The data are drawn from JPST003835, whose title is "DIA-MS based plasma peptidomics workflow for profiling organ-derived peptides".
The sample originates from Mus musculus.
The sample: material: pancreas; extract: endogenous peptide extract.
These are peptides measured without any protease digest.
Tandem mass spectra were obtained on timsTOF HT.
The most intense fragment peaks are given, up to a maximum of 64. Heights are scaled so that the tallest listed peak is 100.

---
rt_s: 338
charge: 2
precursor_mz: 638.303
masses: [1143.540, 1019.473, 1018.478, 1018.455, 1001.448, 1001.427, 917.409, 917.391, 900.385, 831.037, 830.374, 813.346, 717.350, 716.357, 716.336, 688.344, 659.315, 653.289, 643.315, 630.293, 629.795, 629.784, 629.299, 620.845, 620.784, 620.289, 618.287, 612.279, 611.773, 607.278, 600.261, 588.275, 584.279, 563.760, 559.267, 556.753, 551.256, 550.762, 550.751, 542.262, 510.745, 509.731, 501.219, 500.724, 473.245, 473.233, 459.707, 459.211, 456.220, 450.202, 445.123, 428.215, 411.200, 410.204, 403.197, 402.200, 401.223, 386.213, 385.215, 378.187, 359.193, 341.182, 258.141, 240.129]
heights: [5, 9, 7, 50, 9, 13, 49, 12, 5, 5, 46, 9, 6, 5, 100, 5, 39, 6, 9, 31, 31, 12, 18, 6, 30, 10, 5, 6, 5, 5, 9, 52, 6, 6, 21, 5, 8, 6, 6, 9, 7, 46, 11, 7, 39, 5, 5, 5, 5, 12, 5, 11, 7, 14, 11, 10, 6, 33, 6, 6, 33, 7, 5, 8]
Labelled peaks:
b3 258.141
b4-H2O 341.182
b4 359.193
y3 386.213
int. VTSN 402.200
b5-H2O 428.215
y9-H2O++ 450.202
y4-NH3 456.220
y9++ 459.211
y4 473.245
y10-H2O++ 500.724
y10-NH3++ 501.219
y10++ 509.731
b6-H2O 542.262
y11-NH3++ 550.751
y11-NH3++ 13C 551.256
y11++ 559.267
b12-NH3++ 563.760
y5 588.275
b7-NH3 600.261
prec-H2O++ 629.299
prec-NH3++ 629.784
y6 659.315
y7 716.336
y8-NH3 813.346
y8 830.374
y9-NH3 900.385
y9 917.409
y10-NH3 1001.427
y10 1018.455
b12 1143.540
First choice: GTVTSNGADSPRN
Match probability: 99%
Mods: none | Formula: C49H82N18O22 | Calculated mass: 1274.5851 Da | Protein's organism: Mus musculus | Neutral mass: 1274.591 Da